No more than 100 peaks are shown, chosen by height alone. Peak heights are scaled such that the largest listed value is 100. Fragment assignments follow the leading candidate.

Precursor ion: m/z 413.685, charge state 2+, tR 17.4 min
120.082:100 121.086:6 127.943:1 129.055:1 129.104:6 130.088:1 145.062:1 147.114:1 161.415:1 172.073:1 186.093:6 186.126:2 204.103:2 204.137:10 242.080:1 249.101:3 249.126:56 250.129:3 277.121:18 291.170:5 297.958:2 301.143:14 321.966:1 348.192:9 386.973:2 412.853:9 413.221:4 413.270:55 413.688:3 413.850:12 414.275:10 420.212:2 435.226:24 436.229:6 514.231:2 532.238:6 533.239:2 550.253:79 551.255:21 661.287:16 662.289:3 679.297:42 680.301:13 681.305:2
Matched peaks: 147.114: y1, 204.137: y2, 291.170: y3, 348.192: y4, 435.226: y5, 550.253: y6, 679.297: y7, 277.121: b2, 129.104: y1-H2O, 130.088: y1-NH3, 186.126: y2-H2O, 532.238: y6-H2O, 661.287: y7-H2O, 249.126: a2, 413.688: prec++, 145.062: int(SG), 120.082: imm F, 121.086: imm F isotope, 250.129: a2 isotope, 436.229: y5 isotope, 533.239: y6-H2O isotope, 551.255: y6 isotope, 662.289: y7-H2O isotope, 680.301: y7 isotope, 681.305: y7 2nd isotope
Candidate: FEDSGSGK
Assignment confidence: 0.99
Also possible: none close
Modifications: none | Monoisotopic mass: 825.3505 Da | Bonds covered: 7 of 7 | Organism: Homo sapiens

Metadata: Derived from Homo sapiens. Peptides were generated by digestion with trypsin. Fragmentation = HCD.